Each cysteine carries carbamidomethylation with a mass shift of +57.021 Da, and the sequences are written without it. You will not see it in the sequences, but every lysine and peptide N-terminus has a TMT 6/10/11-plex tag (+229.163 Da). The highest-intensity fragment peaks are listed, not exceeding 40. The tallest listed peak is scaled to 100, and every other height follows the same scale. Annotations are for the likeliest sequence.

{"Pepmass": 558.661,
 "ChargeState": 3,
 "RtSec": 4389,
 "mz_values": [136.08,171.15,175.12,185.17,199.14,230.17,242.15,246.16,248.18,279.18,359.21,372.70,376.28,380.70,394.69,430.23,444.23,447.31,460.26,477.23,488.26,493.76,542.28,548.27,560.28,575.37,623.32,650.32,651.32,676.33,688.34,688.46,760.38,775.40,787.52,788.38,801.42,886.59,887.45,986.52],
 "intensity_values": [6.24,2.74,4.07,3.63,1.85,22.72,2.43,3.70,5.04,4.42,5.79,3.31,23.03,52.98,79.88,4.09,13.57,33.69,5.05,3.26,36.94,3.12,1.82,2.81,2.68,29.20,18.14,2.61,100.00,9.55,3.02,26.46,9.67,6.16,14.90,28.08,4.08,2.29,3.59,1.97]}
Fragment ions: b3 = 651.32, b4++ = 394.69, b2 = 488.26, y2 = 447.31, y3 = 575.37, b4 = 788.38, y4 = 688.46, y1 = 376.28, whole tag = 230.17, a3 = 623.32, y5 = 787.52, b5++ = 444.23, a4 = 760.38, imm. Y = 136.08, b1 = 359.21, a2 = 460.26, b5 = 887.45, b6++ = 493.76, internal-VV-CO = 171.15, internal-IQ = 242.15, y6 = 886.59, b6 = 986.52, internal-VV = 199.14
Putative IDs:
- EEYHVVIQAK | 0.99
Elemental formula: C71[13C]8H126N16[15N]2O21
Calculated monoisotopic mass: 1672.9554 Da
Explained intensity: 80%
Cleavages seen: 9 of 9
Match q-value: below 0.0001
Precursor neutral mass: 1672.961 Da

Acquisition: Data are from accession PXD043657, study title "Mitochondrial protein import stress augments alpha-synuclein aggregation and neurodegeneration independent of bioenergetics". Biological source: Mus musculus. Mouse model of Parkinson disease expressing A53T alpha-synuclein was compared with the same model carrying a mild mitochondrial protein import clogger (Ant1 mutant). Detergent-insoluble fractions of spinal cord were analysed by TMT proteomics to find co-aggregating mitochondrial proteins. Experimental condition: material: spinal cord, Triton X-100 insoluble fraction; extract: 0.5% Triton X-100 insoluble fraction. Protease for the digest: trypsin. Acquisition was done on Orbitrap Fusion Lumos.